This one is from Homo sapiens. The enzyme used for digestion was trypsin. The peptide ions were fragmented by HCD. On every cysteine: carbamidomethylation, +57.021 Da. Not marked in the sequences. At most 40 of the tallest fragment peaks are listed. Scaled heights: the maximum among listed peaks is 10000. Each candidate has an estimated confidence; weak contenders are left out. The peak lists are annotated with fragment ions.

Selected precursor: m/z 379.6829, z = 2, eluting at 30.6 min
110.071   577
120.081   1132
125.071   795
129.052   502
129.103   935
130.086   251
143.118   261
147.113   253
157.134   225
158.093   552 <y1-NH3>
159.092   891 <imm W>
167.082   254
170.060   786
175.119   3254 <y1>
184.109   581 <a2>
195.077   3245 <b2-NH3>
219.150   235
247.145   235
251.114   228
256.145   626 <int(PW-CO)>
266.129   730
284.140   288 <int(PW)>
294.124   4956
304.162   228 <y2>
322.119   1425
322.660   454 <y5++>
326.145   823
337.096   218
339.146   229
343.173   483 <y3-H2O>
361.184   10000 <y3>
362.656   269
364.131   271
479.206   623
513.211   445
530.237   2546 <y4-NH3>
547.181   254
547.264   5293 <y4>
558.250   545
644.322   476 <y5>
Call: NPWGER
Match probability: 99%
Mods: none
Formula: C33H47N11O10
Mass error: +0.7 ppm
Matched intensity: 62%
Source protein: Calpain-5 (CAPN5, O15484)
Organism: Homo sapiens
Order not fixed by the main ion series: none